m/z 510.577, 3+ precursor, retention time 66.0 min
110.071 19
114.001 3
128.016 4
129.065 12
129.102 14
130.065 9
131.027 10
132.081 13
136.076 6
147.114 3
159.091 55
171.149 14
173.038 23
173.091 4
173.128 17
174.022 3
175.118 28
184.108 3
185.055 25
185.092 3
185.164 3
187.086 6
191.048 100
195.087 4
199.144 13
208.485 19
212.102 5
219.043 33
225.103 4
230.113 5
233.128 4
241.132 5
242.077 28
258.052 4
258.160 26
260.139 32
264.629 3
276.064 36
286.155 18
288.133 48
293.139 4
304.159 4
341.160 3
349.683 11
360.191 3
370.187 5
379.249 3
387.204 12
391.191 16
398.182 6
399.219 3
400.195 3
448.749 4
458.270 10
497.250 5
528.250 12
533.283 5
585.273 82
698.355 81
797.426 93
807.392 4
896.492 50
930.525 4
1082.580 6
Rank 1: DCGATWVVLGHSER - 99%
Modifications: none; Molecular formula: C65H100N20O21S; Monoisotopic mass: 1528.7093 Da; Share of listed intensity explained: 77%; Bond coverage: 11 of 13; Protein: Triosephosphate isomerase (USP5, A0ABI7XRR2); Species: Felis catus
Annotated peaks: 175.118 y1 | 304.159 y2 | 391.191 y3 | 528.250 y4 | 264.629 y4^2+ | 585.273 y5 | 293.139 y5^2+ | 698.355 y6 | 349.683 y6^2+ | 797.426 y7 | 399.219 y7^2+ | 896.492 y8 | 448.749 y8^2+ | 1082.580 y9 | 219.043 b2 | 276.064 b3 | 258.052 b3-H2O | 191.048 a2 | 129.065 GA internal | 171.149 VV-CO internal | 173.091 AT internal | 195.087 GH internal | 199.144 VV internal | 212.102 GAT-H2O internal | 230.113 GAT internal | 258.160 WV-CO internal | 260.139 TW-CO internal | 286.155 WV internal | 288.133 TW internal | 387.204 TWV internal | 110.071 imm. H | 159.091 imm. W

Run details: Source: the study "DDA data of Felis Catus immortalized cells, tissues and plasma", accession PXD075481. Organism: Felis catus. Conditions of this sample: material: brain tissue; health: healthy. Digestion protease: trypsin. Fragmentation was carried out by HCD, with Q Exactive HF as the instrument.